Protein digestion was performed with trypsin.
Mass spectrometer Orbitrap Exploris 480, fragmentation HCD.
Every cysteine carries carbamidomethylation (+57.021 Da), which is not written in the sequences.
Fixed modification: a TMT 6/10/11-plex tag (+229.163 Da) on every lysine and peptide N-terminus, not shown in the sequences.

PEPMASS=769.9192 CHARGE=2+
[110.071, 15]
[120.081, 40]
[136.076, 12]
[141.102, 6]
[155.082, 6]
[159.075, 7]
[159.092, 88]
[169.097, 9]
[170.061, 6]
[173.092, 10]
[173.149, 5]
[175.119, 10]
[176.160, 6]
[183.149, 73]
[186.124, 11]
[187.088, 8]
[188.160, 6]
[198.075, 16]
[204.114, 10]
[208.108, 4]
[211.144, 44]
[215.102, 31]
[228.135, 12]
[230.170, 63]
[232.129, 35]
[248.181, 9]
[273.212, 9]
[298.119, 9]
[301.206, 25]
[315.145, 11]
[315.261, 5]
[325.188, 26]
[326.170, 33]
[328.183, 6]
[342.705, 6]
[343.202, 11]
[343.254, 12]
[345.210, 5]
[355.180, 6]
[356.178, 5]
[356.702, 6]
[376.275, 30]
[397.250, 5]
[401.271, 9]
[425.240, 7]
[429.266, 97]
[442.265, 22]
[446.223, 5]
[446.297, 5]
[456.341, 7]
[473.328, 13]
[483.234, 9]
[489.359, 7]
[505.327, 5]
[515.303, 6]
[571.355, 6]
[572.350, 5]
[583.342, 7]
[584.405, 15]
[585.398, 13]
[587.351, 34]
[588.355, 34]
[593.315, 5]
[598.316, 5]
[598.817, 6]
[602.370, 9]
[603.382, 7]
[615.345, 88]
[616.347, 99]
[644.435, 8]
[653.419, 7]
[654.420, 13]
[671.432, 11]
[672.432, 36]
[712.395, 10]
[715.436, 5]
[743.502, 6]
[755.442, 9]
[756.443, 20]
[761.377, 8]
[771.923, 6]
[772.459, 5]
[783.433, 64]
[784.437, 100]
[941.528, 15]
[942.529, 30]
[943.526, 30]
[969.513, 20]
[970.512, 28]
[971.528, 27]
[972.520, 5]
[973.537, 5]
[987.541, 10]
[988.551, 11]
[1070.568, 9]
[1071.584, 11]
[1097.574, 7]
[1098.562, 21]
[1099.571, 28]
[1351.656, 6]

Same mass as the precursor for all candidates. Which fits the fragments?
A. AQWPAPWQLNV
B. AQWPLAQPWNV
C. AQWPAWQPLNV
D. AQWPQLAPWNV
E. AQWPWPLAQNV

Option: C; peptide: AQWPAWQPLNV. Series b and y, matched ions: 7 for A, 5 for B, 10 for C, 5 for D and 5 for E.

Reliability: confident, 99%
Annotated peaks:
| m/z | ion |
|---|---|
| 232.129 | y2+ |
| 345.210 | y3+ |
| 442.265 | y4+ |
| 301.206 | b1+ |
| 429.266 | b2+ |
| 615.345 | b3+ |
| 712.395 | b4+ |
| 783.433 | b5+ |
| 969.513 | b6+ |
| 1097.574 | b7+ |
| 215.102 | y2-NH3+ |
| 328.183 | y3-NH3+ |
| 425.240 | y4-NH3+ |
| 598.316 | b3-NH3+ |
| 273.212 | a1+ |
| 401.271 | a2+ |
| 587.351 | a3+ |
| 755.442 | a5+ |
| 325.188 | int(PLN) |
| 483.234 | int(QWPA) |
| 159.092 | imm(W) |
| 230.170 | intact tag |